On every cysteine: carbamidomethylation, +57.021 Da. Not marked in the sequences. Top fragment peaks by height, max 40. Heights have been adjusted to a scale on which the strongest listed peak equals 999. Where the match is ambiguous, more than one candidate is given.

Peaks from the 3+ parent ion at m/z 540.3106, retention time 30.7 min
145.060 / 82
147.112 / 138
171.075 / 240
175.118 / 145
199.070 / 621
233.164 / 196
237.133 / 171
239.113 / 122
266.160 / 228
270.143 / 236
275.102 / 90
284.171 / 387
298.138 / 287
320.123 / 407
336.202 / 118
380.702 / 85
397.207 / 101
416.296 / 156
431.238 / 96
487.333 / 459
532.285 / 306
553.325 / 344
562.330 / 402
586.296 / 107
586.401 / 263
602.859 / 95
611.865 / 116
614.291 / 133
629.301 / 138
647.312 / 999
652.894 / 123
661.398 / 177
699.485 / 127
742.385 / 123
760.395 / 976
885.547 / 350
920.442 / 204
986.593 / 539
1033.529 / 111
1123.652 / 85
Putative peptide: [Delta:H(2)C(2)]-DGVVVHTGELVALKR (0.85)
Calculated mass: 1617.9202 Da
Taxon: Flavobacterium johnsoniae
Neutral mass: 1617.910 Da
Order taken from the database: D1-G2, G8-E9, L13-K14
Ions assigned:
175.118	y1
416.296	y3
487.333	y4
586.401	y5
699.485	y6
885.547	y8
986.593	y9
1123.652	y10
562.330	y10^2+
611.865	y11^2+
661.398	y12^2+
199.070	b2
298.138	b3
397.207	b4
920.442	b9
1033.529	b10
553.325	y10-H2O^2+
602.859	y11-H2O^2+
171.075	a2
270.143	a3
237.133	internal VH
239.113	internal HT
336.202	internal VVH

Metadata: The sample was prepared from Flavobacterium johnsoniae UW101. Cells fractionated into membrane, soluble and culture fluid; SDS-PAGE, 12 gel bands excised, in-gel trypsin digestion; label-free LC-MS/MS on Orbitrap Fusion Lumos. The sample: strain: UW101; material: soluble fraction; extract: SDS-PAGE gel bands, trypsin digest. The protease here was trypsin. The data come from Orbitrap Fusion Lumos.